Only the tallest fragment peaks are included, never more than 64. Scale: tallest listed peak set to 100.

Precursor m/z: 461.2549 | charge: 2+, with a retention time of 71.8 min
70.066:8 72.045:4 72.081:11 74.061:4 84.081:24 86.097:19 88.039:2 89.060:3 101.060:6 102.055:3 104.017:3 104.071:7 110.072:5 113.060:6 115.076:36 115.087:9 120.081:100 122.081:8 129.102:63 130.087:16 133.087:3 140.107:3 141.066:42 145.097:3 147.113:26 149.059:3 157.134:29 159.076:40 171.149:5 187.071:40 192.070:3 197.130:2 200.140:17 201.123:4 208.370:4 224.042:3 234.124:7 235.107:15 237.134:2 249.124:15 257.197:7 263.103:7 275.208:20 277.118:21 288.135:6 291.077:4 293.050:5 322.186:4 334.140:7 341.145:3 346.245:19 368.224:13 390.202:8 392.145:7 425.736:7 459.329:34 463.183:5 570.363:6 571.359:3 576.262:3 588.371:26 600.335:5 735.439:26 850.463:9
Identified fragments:
immonium K-17 84.081
immonium L/I 86.097
immonium D 88.039
immonium E 102.055
immonium F 120.081
y1-18 129.102
y1-17 130.087
y1 147.113
a2 159.076
b2 187.071
int(AK) 200.140
int(DF-28) 235.107
int(FE-28) 249.124
y2-18 257.197
int(DF) 263.103
y2 275.208
int(FE) 277.118
b3 334.140
y3 346.245
y6^2 368.224
int(FEL) 390.202
int(DFE) 392.145
y7^2 425.736
y4 459.329
b4 463.183
y5-18 570.363
b5 576.262
y5 588.371
y6 735.439
y7 850.463
Candidates:
* ADFELAKK, secure
Calculated mass: 920.4967 Da | Share of listed intensity explained: 71% | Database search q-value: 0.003 | From protein: Family 3 extracellular solute-binding protein (DFE_0799, A0A2Z6AWF3) | Residues: 24-31 | Measured neutral mass: 920.495 Da | Cleavage: one end was not made by the enzyme | Order taken from the database: none

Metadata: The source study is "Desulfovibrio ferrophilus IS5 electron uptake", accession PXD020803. Biological source: Desulfovibrio ferrophilus. The study looks for proteins that may take part in cathodic electron uptake by the iron-corroding sulfate reducer Desulfovibrio ferrophilus IS5. Whole-cell proteomes were profiled. The sample: strain: IS5; material: whole cells. Protease used: trypsin. Which instrument? Q Exactive HF.